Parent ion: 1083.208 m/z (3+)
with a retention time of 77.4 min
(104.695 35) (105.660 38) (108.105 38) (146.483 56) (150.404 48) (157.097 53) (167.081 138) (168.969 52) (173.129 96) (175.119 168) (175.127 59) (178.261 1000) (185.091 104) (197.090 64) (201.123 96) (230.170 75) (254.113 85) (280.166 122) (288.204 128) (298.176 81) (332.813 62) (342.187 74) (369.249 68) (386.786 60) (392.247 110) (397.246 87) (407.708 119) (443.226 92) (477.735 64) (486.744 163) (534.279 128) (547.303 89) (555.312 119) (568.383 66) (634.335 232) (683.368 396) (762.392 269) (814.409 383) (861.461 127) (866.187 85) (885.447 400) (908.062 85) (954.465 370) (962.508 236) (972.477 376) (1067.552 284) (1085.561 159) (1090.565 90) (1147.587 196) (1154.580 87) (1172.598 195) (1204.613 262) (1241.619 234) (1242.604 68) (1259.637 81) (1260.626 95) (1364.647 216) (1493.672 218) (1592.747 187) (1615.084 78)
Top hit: [+304.2071]-SYQMASISSPSLVVEC[+57.0215]GGQTVQSC[+57.0215]VIR
Conf.: 0.99
Chemical formula: C130[13C]7H228N36[15N]2O46S3
Intensity explained: 70%
From protein: Dysferlin (Dysf, Q9ESD7)
Position in protein: 1356-1382
Protein's organism: Mus musculus
Interpreted peaks: internal SP-CO at 157.097, internal SP-H2O at 167.081, internal SI-CO at 173.129, y_1 at 175.119, internal SP at 185.091, internal SI at 201.123, internal PSL-H2O at 280.166, y_2 at 288.204, internal PSL at 298.176, b_1 at 392.247, internal PSLV at 397.246, y_4 at 547.303, b_2 at 555.312, y_5 at 634.335, b_3 at 683.368, y_6 at 762.392, b_4 at 814.409, y_7 at 861.461, b_5 at 885.447, b_6-H2O at 954.465, y_8 at 962.508, b_6 at 972.477, b_7-H2O at 1067.552, b_7 at 1085.561, y_9 at 1090.565, y_10 at 1147.587, b_8-H2O at 1154.580, b_8 at 1172.598, y_11 at 1204.613, b_9-H2O at 1241.619, b_9-NH3 at 1242.604, b_9 at 1259.637, y_12 at 1364.647, y_13 at 1493.672, y_14 at 1592.747

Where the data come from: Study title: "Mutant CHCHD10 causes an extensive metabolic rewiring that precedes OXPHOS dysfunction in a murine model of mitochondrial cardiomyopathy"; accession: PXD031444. Biological source: Mus musculus. The sample: material: heart. Digestion protease: trypsin. Precursors were fragmented using HCD; instrument: Orbitrap Fusion Lumos.